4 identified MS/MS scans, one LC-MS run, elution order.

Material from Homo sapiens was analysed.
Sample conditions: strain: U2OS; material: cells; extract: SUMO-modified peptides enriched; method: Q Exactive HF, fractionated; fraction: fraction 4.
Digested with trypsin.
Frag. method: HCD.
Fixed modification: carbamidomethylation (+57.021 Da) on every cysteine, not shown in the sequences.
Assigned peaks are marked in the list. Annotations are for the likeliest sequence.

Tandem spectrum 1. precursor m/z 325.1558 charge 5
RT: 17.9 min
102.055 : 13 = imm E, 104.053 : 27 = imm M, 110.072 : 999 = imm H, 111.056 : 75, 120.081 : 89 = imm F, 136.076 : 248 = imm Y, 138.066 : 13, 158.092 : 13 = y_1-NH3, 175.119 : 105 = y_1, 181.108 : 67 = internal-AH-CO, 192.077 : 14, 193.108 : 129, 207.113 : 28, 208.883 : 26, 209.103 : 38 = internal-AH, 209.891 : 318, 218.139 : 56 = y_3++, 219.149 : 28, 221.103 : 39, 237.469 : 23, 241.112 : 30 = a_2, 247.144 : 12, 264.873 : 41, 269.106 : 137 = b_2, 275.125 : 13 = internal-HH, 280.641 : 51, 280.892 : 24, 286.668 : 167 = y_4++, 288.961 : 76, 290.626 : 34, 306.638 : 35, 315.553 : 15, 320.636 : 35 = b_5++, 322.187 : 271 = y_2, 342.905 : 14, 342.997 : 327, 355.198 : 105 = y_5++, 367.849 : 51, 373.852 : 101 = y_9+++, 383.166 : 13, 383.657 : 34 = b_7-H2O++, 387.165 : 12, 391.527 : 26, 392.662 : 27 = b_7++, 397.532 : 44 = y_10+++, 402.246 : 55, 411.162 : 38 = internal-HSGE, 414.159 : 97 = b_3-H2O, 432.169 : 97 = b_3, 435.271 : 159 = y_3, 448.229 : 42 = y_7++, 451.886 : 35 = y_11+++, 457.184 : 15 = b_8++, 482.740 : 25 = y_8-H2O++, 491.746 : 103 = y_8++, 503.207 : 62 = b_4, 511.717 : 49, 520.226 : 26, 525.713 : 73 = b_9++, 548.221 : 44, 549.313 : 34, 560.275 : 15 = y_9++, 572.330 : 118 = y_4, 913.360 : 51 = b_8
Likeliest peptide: HMYAHSGEHHLFR, 0.99
Precursor error: +3.6 ppm; Matched intensity: 68%; Bonds covered: 11 of 12; Measured neutral mass: 1620.743 Da

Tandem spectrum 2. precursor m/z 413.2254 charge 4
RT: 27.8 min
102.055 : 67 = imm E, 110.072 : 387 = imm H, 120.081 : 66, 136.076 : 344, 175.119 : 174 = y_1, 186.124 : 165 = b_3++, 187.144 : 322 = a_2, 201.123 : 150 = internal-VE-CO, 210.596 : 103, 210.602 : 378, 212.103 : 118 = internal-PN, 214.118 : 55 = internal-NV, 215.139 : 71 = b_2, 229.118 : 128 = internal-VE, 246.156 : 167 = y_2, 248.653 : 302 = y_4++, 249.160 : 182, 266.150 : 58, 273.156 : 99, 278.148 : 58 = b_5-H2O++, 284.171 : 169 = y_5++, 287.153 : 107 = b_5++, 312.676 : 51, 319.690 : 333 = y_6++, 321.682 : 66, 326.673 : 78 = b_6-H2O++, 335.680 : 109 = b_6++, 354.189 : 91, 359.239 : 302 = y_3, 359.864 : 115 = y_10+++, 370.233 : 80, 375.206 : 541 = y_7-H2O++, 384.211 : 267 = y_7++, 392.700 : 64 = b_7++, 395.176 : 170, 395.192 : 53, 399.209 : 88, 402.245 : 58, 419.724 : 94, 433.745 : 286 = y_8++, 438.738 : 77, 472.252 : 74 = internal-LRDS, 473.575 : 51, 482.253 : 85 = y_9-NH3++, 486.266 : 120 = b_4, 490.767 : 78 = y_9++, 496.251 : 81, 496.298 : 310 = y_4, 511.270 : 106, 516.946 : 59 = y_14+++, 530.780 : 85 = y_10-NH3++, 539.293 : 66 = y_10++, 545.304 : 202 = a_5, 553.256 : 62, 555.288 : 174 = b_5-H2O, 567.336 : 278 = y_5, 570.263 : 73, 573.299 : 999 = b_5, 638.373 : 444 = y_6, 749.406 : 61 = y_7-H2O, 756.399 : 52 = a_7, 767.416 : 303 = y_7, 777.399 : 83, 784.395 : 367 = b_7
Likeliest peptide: TLRDSPNVEAAHLAR, 0.99
Precursor error: +4.8 ppm; Matched intensity: 77%; Bonds covered: 14 of 14; Measured neutral mass: 1648.872 Da

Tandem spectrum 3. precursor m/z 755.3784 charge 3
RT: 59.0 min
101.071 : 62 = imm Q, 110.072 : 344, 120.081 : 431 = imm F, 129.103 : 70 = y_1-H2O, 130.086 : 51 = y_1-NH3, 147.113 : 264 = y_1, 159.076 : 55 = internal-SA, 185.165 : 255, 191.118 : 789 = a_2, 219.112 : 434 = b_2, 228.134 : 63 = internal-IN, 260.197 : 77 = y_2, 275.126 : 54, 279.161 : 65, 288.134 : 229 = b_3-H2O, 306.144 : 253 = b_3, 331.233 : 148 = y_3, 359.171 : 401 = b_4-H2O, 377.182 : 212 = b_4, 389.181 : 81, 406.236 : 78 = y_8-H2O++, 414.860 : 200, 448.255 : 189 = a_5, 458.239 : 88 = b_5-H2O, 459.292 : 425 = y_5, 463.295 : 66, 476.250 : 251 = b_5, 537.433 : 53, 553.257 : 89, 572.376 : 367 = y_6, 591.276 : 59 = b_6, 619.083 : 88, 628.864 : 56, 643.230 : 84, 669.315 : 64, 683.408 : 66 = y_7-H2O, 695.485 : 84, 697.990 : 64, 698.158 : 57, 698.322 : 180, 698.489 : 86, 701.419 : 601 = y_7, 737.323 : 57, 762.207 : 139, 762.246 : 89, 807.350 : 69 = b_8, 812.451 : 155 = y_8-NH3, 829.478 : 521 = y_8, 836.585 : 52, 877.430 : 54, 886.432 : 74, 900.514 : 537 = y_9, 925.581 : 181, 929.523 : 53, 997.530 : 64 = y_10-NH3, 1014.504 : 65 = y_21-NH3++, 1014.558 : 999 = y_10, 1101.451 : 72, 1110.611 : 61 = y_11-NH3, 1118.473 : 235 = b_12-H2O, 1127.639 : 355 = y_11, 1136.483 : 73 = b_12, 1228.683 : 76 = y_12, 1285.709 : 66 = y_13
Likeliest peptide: AFSAVDTDGNGTINAQELGAALK isolated at M+1, 0.90
Matched intensity: 77%; Bonds covered: 18 of 22; Measured neutral mass: 2263.113 Da (M+1 peak)

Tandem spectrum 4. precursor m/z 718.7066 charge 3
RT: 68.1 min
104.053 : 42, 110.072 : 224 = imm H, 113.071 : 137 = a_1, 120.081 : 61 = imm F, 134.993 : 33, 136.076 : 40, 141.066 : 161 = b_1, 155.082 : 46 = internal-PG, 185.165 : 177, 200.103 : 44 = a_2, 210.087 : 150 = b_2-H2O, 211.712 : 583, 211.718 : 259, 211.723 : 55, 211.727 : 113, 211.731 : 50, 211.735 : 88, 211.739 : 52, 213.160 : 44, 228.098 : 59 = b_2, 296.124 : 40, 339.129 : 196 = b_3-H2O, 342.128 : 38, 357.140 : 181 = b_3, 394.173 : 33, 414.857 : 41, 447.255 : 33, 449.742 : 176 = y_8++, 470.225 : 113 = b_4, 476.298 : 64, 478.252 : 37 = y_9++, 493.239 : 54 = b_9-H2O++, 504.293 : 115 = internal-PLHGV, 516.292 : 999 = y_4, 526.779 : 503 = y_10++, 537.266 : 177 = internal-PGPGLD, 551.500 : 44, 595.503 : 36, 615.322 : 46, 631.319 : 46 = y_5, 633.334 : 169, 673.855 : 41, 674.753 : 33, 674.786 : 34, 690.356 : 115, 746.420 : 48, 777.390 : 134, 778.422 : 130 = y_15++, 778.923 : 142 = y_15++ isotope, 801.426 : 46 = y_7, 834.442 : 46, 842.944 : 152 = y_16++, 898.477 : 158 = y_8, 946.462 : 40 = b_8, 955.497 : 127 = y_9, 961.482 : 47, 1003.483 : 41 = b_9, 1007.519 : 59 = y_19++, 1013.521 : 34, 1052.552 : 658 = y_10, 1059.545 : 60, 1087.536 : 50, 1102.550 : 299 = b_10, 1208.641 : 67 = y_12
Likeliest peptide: [Carbamyl]-PSELEPLHGVPGPGLDPFPR, 0.99
Precursor error: +3.4 ppm; Matched intensity: 66%; Bonds covered: 13 of 19; Measured neutral mass: 2153.098 Da